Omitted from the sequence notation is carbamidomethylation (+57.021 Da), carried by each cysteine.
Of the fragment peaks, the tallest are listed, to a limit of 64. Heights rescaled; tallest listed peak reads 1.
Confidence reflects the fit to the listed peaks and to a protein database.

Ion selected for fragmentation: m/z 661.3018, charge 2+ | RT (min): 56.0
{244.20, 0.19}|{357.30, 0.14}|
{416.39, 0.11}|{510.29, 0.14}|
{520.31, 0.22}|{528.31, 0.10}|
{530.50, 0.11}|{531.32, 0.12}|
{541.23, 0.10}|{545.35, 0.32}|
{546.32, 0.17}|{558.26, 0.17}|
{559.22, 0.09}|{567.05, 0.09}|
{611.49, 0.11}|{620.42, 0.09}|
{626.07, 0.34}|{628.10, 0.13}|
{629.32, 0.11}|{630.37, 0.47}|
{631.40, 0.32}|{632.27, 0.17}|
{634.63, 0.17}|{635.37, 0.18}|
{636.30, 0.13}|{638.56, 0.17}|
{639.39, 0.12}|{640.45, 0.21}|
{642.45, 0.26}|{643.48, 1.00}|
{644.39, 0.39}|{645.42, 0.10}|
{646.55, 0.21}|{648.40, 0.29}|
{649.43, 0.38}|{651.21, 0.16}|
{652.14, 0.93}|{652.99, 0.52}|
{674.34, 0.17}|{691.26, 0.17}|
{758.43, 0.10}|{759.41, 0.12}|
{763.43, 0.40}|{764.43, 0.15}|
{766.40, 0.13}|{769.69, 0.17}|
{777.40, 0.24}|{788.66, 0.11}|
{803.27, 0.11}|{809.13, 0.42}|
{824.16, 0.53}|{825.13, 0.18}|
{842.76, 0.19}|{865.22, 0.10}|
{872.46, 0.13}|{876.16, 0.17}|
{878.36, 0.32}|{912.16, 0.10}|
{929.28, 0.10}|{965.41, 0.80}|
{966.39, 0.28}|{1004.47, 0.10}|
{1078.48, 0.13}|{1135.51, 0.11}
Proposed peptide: WGISTEQSDNGK
Certainty: 0.99
Other candidates: -
Modifications: none; Theoretical neutral mass: 1320.5946 Da; Mass error: -4.2 ppm; Explained intensity: 31%; Backbone bonds with an ion: 8 of 11; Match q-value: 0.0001; Residues whose order the peaks leave open: S8-D9, N10-K12
Labelled peaks:
244.20  b2
357.30  b3
520.31  y5
545.35  b5
648.40  y6
652.14  p-18(2+)
674.34  b6
759.41  y7-18
777.40  y7
872.46  b8-17
878.36  y8
965.41  y9
966.39  y9 M+1
1004.47  b9
1078.48  y10
1135.51  y11

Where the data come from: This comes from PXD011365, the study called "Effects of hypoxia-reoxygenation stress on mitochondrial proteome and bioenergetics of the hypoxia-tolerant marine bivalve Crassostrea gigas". Sample origin: Magallana gigas. Proteins were cut into peptides with trypsin. The technique used to fragment the peptides was CID. Fragment m/z values are accurate only to about 0.5.